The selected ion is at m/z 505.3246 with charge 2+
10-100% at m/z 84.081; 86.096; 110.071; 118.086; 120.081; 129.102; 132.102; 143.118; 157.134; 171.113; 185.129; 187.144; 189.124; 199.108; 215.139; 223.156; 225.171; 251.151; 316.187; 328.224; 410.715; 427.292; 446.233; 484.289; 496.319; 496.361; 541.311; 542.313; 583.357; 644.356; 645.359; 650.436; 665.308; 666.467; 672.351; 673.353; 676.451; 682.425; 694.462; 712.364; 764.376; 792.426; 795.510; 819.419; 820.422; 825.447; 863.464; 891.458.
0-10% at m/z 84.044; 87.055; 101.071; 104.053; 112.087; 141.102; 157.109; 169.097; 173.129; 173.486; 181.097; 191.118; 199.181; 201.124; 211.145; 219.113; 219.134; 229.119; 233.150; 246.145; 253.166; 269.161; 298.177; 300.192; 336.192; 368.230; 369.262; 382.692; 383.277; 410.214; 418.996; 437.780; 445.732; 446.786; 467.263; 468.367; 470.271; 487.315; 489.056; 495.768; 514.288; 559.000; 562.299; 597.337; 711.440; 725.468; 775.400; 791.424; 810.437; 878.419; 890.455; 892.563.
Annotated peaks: 86.096 -> imm L/I, 112.087 -> imm R-NH3, 118.086 -> y1, 201.124 -> y2-H2O, 219.134 -> y2, 253.166 -> b2-NH3, 298.177 -> y3-H2O, 316.187 -> y3, 383.277 -> b3, 437.780 -> b8-H2O++, 446.786 -> b8++, 468.367 -> a4, 496.319 -> precursor-H2O++, 496.361 -> b4, 514.288 -> y5, 666.467 -> a6, 676.451 -> b6-H2O, 694.462 -> b6, 892.563 -> b8
Likeliest peptide: RLLLPTPTV
Match probability: 99%
Modified residues: none
Elemental formula: C47H84N12O12
Intensity explained: 23%
Bond coverage: 5 of 8
Source protein: Cell division cycle and apoptosis regulator protein 1 (CCAR1, Q8IX12)
Protein's organism: Homo sapiens
Neutral mass: 1008.635 Da
Order taken from the database: R1-L3, P5-T6
Probable co-eluting peptide: RIVDGMFAV (2+, m/z 504.27): 189.124 -> y2, 336.192 -> y3, 369.262 -> b3, 484.289 -> b4, 541.311 -> b5, 672.351 -> b6, 819.419 -> b7, 890.455 -> b8

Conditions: The sample comes from Homo sapiens. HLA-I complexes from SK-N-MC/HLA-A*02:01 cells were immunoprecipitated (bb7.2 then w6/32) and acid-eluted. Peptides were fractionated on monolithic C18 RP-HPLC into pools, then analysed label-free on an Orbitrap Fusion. Sample conditions: run type: fraction series; strain: SK-N-MC expressing HLA-A*02:01; material: cells; health: Ewing sarcoma; treatment: interferon gamma; dose: 100 IU/mL; time: 24 h; extract: HLA class I peptides (bb7.2 immunoprecipitation); fraction: 5. Digestion enzyme: none used. Spectra from Orbitrap Fusion, fragmentation method HCD.